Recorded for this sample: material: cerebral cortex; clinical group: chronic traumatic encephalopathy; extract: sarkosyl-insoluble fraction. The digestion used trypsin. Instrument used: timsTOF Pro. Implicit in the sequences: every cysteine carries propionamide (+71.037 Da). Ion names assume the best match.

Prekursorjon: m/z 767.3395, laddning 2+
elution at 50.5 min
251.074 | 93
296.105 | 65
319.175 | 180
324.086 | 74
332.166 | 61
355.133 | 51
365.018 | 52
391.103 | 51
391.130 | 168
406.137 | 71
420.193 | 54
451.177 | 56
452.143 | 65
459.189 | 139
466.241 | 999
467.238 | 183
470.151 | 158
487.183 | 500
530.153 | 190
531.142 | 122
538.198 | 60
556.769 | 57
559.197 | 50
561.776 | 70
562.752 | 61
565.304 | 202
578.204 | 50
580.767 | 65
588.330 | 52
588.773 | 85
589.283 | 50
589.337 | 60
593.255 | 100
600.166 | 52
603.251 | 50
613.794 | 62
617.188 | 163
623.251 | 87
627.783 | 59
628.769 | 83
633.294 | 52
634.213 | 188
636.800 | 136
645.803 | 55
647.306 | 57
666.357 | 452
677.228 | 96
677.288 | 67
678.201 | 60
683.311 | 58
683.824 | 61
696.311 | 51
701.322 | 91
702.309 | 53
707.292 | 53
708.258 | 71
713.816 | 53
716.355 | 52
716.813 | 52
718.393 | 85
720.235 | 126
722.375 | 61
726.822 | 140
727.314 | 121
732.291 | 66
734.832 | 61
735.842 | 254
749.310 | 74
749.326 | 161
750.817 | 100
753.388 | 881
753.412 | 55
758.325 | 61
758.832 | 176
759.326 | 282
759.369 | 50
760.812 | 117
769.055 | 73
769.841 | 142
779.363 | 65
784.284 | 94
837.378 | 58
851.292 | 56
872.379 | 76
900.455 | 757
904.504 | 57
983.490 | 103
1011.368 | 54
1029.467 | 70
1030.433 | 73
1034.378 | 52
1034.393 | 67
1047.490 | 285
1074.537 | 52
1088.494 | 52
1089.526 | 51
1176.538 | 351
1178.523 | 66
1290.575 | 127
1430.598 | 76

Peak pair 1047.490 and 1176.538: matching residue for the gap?
The match is glutamate (E): gap 129.048, residue mass 129.043.

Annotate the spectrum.
466.241 (y4), 753.388 (y7), 900.455 (y8), 487.183 (b4), 666.357 (y6), 1176.538 (y10), 1047.490 (y9), 565.304 (y5), 634.213 (b5), 319.175 (y3), 758.832 (precursor-NH3(2+)), 391.130 (NEM[+15.9949] internal), 617.188 (b5-NH3), 470.151 (b4-NH3), 1290.575 (y11), 983.490 (y9-CH4SO), 588.773 (y10(2+)), 1029.467 (y9-H2O), 613.794 (y11-CH4SO(2+)), 758.325 (precursor-H2O(2+)), 538.198 (NEM[+15.9949]F internal), 556.769 (y10-CH4SO(2+)), 851.292 (b7-NH3), 645.803 (y11(2+))

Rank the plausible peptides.
NENEM[+15.9949]FSTVFSGR
Estimated confidence: 99%
Alternative assignments: none found

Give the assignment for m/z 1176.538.
The ion observed at m/z 1176.538 is y10. It represents the last 10 residues (EMFSTVFSGR), charge 1+.

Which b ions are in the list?
b4 and b5.

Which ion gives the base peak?
You are looking at y4 at m/z 466.241, which corresponds to the last 4 residues (FSGR), charge 1+.